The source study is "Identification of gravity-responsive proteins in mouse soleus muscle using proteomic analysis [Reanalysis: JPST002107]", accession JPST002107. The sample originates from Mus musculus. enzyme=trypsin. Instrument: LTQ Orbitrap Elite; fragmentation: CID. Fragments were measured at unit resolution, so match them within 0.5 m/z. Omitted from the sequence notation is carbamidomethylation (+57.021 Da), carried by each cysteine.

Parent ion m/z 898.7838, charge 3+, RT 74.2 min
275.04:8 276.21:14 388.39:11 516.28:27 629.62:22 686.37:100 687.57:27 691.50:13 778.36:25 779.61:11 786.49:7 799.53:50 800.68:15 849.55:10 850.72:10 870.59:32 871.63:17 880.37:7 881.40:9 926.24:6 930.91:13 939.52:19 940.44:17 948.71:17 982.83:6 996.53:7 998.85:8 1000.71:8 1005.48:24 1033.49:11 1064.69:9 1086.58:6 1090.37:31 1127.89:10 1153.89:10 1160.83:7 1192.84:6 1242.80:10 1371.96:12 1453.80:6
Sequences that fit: {"EFEM[+15.9949]SNLQSKIEDEQAIGIQLQK": "near certain"}
Mass error: +2.9 ppm; Share of listed intensity explained: 62%; Cleavages seen: 10 of 22; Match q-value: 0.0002; Protein's organism: Mus musculus; Residues the ladder does not order: E1-I11, I17-G18, Q22-K23
Ions assigned: {"686.37": "y6 or y12(2+)", "799.53": "y7", "870.59": "y8", "1090.37": "b19(2+)", "516.28": "y4", "629.62": "y5", "939.52": "b16-H2O(2+)", "948.71": "b16(2+)", "871.63": "y8+i", "800.68": "y7+i", "1371.96": "y12", "388.39": "y3", "1033.49": "b18(2+)", "1153.89": "b20(2+)", "1242.80": "y11", "1127.89": "y10", "998.85": "y9", "275.04": "y2"}